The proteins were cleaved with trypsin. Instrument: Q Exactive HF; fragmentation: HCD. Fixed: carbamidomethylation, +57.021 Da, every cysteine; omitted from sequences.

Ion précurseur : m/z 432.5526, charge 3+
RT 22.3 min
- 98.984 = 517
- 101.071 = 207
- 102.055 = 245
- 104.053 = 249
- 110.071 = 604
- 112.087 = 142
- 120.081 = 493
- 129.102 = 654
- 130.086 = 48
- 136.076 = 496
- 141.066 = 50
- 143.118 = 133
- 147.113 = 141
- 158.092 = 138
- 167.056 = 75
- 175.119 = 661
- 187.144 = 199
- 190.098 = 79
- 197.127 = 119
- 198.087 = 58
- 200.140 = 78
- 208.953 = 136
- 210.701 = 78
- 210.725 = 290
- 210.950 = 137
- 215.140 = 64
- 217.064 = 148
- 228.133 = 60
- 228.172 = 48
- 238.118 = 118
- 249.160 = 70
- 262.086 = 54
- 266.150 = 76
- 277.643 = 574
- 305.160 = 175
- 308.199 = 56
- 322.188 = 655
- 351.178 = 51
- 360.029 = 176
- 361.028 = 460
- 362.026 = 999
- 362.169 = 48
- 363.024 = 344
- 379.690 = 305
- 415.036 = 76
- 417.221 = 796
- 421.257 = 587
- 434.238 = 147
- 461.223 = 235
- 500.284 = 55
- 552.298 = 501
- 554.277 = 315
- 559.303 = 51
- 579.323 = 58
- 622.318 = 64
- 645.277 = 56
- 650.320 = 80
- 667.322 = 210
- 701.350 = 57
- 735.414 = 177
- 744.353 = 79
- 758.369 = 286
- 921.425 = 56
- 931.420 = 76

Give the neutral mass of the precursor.
1294.636 Da [(m/z − 1.00728) × 3].

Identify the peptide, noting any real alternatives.
  VKGTNEDMVFR (99%)

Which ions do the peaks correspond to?
imm(E)	102.055
imm(M)	104.053
imm(R-NH3)	112.087
imm(F)	120.081
y1-NH3	158.092
y1	175.119
b2	228.172
y2-NH3	305.160
y2	322.188
y3	421.257
b5	500.284
y4	552.298
y5	667.322
b7	744.353
Likely interfering peptide: M(ox)NLYGFHGGQR, charge 3, m/z 432.54; its peaks: b2 262.086, y4 417.221, y5 554.277, y6 701.350, y7 758.369